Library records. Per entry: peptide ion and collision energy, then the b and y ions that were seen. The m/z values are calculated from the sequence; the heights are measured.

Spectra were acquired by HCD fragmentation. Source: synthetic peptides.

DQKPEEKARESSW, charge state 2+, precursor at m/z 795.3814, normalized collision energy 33
205.097 2 y1
244.093 35 b2
292.129 2 y2
372.188 5 b3
469.241 1 b4
598.283 2 b5
606.304 2 b10(2+)
609.791 28 y10(2+)
649.820 2 b11(2+)
664.305 5 y5
673.839 35 y11(2+)
693.336 5 b12(2+)
727.326 1 b6
735.342 11 y6
737.868 18 y12(2+)
863.437 11 y7
992.480 9 y8
1121.522 6 y9
1218.575 100 y10
1346.670 2 y11

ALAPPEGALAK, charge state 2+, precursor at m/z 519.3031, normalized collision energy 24
185.128 25 b2
256.166 14 b3
343.198 2 y7(2+)
391.724 100 y8(2+)
427.243 25 y9(2+)
636.335 1 b7
685.388 17 y7
782.441 47 y8
853.478 20 y9

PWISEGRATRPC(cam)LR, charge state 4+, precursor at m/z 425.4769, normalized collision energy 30
175.119 3 y1
284.139 7 b2
362.870 13 y9(3+)
434.895 11 y11(3+)
437.240 2 y7(2+)
472.589 66 y12(3+)
534.616 100 y13(3+)
543.801 1 y9(2+)
545.286 6 y4
651.838 5 y11(2+)
708.380 2 y12(2+)

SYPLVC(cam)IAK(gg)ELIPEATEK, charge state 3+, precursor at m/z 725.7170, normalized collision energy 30
147.113 2 y1
251.103 11 b2
276.155 1 y2
337.671 11 y6(2+)
348.155 2 b3
377.203 4 y3
394.213 1 y7(2+)
448.240 6 y4
461.239 2 b4
560.308 2 b5
577.283 3 y5
636.346 4 y10(2+)
638.324 2 b10(2+)
671.864 2 y11(2+)
674.336 100 y6
728.406 1 y12(2+)
787.420 19 y7
808.422 4 y13(2+)
857.956 5 y14(2+)
900.504 10 y8
914.498 2 y15(2+)
963.024 32 y16(2+)
1029.546 10 y9
1271.684 3 y10
1342.721 4 y11
1455.805 1 y12

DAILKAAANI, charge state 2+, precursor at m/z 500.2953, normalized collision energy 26
132.102 33 y1
187.071 44 b2
246.145 19 y2
300.155 52 b3
317.182 7 y3
342.208 12 b7(2+)
407.263 13 y8(2+)
413.239 12 b4
434.748 3 b9(2+)
459.256 4 y5
541.334 2 b5
587.351 39 y6
612.372 8 b6
683.409 50 b7
700.435 100 y7
754.446 33 b8
813.519 26 y8
868.489 30 b9

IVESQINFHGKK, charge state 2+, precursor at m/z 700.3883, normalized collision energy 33
147.113 18 y1
213.160 88 b2
275.208 6 y2
332.229 29 y3
342.202 20 b3
429.234 4 b4
469.288 32 y4
529.791 29 y9(2+)
557.293 11 b5
594.312 48 y10(2+)
616.357 17 y5
643.846 32 y11(2+)
730.399 46 y6
843.484 42 y7
931.488 4 b8
971.542 15 y8
1058.574 58 y9
1068.547 7 b9
1187.617 100 y10
1253.664 3 b11
1286.685 10 y11

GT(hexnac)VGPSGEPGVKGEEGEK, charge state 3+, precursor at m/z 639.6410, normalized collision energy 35
147.113 9 y1
276.155 2 y2
333.177 13 y3
462.219 10 y4
515.264 23 y10(2+)
591.262 2 y5
608.296 9 y12(2+)
648.284 26 y6
651.812 10 y13(2+)
700.339 37 y14(2+)
728.849 67 y15(2+)
776.378 20 y7
778.384 14 y16(2+)
875.447 3 y8
932.468 7 y9
1029.521 100 y10
1141.537 2 b11
1158.564 3 y11
1215.585 11 y12
1302.617 8 y13
1399.670 12 y14
1456.691 11 y15

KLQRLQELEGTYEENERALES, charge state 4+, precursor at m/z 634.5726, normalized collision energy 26
106.050 80 y1
235.092 20 y2
448.769 10 b7(2+)
505.311 10 b8(2+)
569.833 25 b9(2+)
575.315 15 y5
598.343 20 b10(2+)
648.867 85 b11(2+)
704.357 20 y6
706.359 25 b17(3+)
730.038 100 b18(3+)
767.733 85 b19(3+)
794.920 45 b13(2+)
810.747 90 b20(3+)
818.400 30 y7
859.441 20 b14(2+)
947.443 15 y8
1094.553 15 b18(2+)

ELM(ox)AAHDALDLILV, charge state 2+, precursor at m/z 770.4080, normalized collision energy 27
118.086 1 y1
231.170 72 y2
243.134 2 b2
344.254 4 y3
390.169 1 b3
428.187 1 b8(2+)
484.729 2 b9(2+)
542.242 95 b10(2+)
598.784 99 b11(2+)
655.326 22 b12(2+)
669.302 2 b6
711.869 3 b13(2+)
784.329 2 b7
855.367 5 b8
968.451 8 b9
1083.478 69 b10
1196.562 100 b11
1309.646 54 b12